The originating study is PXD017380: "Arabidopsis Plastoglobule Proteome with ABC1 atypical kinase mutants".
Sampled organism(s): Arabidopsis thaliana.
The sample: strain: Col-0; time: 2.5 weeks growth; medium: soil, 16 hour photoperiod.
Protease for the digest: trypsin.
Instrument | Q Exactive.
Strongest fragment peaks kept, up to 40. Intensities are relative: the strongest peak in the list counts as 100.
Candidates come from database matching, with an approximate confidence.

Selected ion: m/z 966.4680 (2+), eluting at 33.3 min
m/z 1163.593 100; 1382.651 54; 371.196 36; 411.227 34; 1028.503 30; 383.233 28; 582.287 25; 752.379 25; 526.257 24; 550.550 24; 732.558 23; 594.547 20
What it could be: {"[-17.0265]-QSVIDQDPEGKYEALEK": "high"}
PTMs: cyclisation to pyroglutamate on the N-terminus; Chemical formula: C84H130N20O32; Calculated monoisotopic mass: 1930.9160 Da; Precursor error: +2.8 ppm; Intensity explained: 43%; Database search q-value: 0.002; Residues the ladder does not order: Q1-I4, Q6-D7, P8-K11, Y12-K17
Fragment assignments:
411.227 → b4
526.257 → b5
752.379 → y6
1163.593 → y10